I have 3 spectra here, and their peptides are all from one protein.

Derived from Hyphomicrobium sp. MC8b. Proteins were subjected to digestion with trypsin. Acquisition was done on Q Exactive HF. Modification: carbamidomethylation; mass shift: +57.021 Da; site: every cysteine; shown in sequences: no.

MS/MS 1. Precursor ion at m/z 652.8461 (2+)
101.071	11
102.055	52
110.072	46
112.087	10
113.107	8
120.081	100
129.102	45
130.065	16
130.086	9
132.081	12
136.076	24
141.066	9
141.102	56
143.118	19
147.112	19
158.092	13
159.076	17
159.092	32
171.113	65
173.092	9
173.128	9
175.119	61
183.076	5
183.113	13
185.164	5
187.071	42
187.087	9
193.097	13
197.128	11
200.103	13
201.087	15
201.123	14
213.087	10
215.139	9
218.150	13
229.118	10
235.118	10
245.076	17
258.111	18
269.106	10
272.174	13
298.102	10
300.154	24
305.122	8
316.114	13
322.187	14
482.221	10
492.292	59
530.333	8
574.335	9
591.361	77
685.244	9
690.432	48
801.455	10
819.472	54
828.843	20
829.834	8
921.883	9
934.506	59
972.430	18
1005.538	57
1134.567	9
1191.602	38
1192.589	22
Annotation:
120.081: immonium F
591.361: y5
171.113: b2
175.119: y1
934.506: y8
492.292: y4
1005.538: y9
819.472: y7
102.055: immonium E
690.432: y6
187.071: internal-GE
1191.602: y11
300.154: b3
143.118: a2
245.076: internal-DE
159.076: internal-GE-CO
201.087: internal-EA
322.187: y2
201.123: internal-EV-CO
316.114: internal-EAD
158.092: y1-NH3
298.102: internal-EAD-H2O
229.118: internal-EV
112.087: immonium R-NH3
801.455: y7-H2O
574.335: y5-NH3
1134.567: y10
173.092: internal-EA-CO
183.076: internal-EA-H2O
Candidate: LGEADEVVGLFR
Certainty: 99%
Other possibilities: nothing close

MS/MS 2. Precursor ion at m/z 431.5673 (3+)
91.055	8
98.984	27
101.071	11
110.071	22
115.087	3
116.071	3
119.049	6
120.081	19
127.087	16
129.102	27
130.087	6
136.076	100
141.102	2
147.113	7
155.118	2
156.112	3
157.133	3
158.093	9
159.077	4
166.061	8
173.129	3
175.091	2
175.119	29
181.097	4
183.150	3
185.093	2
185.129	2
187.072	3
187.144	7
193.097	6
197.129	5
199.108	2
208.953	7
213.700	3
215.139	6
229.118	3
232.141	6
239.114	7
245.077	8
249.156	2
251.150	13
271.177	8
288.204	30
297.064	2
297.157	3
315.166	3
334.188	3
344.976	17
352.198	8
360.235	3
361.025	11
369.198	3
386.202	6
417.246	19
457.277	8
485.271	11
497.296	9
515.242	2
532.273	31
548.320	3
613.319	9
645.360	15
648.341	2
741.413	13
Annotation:
136.076: immonium Y
532.273: y4
288.204: y2
175.119: y1
417.246: y3
645.360: y5
485.271: b5
158.093: y1-NH3
457.277: a5
271.177: y2-NH3
245.077: internal-DE
386.202: b4
159.077: internal-AD-CO
187.072: internal-AD
315.166: b3
297.157: b3-H2O
229.118: internal-LD
515.242: y4-NH3
648.341: b6
185.093: b4-NH3++
Candidate: KADAVYLDEIR
Certainty: 99%
Other possibilities: nothing close

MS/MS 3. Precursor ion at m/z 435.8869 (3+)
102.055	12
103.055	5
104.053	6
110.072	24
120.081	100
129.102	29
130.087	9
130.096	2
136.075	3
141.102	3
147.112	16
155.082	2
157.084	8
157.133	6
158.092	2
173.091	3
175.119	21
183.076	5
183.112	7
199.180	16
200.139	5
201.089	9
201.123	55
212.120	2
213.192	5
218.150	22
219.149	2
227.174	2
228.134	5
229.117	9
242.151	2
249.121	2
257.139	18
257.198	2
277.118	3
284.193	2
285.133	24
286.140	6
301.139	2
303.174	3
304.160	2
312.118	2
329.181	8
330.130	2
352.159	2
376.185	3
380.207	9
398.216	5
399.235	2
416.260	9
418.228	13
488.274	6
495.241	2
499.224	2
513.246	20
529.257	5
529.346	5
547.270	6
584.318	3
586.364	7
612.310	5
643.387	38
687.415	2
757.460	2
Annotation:
120.081: immonium F
201.123: y2-NH3
129.102: y1-H2O
110.072: immonium H
285.133: b2
218.150: y2
513.246: b4
257.139: a2
147.112: y1
418.228: y4
102.055: immonium E
380.207: b3-H2O
130.087: y1-NH3
229.117: internal-ID
329.181: y3-H2O
547.270: y5
612.310: b5
200.139: y2-H2O
398.216: b3
529.257: y5-H2O
584.318: a5
277.118: internal-FE
376.185: internal-FID
312.118: internal-EAE-H2O
330.130: internal-EAE
249.121: internal-FE-CO
Candidate: HFIDVFEAEAK
Certainty: 99%
Other possibilities: nothing close

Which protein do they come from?
GMP synthase [glutamine-hydrolyzing] (guaA, A0A1I7NJM1, Hyphomicrobium facile).

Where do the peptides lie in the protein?
LGEADEVVGLFR (257-268), HFIDVFEAEAK (304-314), KADAVYLDEIR (416-426).

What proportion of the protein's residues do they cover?
The peptides include 34 of the 515 residues of the protein (7%).